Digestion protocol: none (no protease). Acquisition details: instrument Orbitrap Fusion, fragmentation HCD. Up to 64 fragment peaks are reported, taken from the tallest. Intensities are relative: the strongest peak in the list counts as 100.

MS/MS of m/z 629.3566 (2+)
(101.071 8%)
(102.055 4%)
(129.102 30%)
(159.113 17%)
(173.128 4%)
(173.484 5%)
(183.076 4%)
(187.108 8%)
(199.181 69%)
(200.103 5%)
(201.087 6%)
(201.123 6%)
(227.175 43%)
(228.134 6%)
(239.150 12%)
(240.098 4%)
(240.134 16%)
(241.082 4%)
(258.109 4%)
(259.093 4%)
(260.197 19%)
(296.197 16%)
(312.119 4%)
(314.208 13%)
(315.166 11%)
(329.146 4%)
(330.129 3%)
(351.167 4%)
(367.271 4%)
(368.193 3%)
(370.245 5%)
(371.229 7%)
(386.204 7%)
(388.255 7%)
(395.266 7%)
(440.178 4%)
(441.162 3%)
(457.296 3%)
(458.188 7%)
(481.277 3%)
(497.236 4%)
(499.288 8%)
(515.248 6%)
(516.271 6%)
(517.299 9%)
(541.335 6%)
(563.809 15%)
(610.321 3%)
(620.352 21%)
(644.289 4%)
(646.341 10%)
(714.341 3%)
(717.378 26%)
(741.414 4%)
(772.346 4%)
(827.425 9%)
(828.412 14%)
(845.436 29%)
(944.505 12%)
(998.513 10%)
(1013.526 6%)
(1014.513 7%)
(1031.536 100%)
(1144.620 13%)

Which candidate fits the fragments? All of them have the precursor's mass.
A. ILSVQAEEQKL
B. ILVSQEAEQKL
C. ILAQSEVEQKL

A (ILSVQAEEQKL).

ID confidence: very strong, 99%
Fragment annotation:
| m/z | ion |
|---|---|
| 101.07 | Imm-Q |
| 102.06 | Imm-E |
| 159.11 | internal SV-CO |
| 173.13 | internal LS-CO |
| 183.08 | internal AE-H2O |
| 187.11 | internal SV |
| 199.18 | a2 |
| 200.10 | internal QA |
| 201.09 | internal AE |
| 201.12 | internal LS |
| 227.18 | b2 |
| 228.13 | internal VQ |
| 240.10 | internal EQ-H2O |
| 241.08 | internal EE-H2O |
| 258.11 | internal EQ |
| 259.09 | internal EE |
| 260.20 | y2 |
| 296.20 | b3-H2O |
| 312.12 | internal AEE-H2O |
| 314.21 | b3 |
| 315.17 | internal SVQ |
| 329.15 | internal QAE |
| 330.13 | internal AEE |
| 368.19 | internal EQK-H2O |
| 370.25 | y3-H2O |
| 371.23 | y3-NH3 |
| 386.20 | internal EQK |
| 388.26 | y3 |
| 395.27 | b4-H2O |
| 458.19 | internal QAEE |
| 499.29 | y4-H2O |
| 515.25 | internal EEQK |
| 516.27 | y9²⁺ |
| 517.30 | y4 |
| 541.34 | b5 |
| 563.81 | b10²⁺ |
| 620.35 | precursor-H2O²⁺ |
| 646.34 | y5 |
| 717.38 | y6 |
| 741.41 | b7 |
| 827.43 | y7-H2O |
| 828.41 | y7-NH3 |
| 845.44 | y7 |
| 944.51 | y8 |
| 998.51 | b9 |
| 1013.53 | y9-H2O |
| 1014.51 | y9-NH3 |
| 1031.54 | y9 |
| 1144.62 | y10 |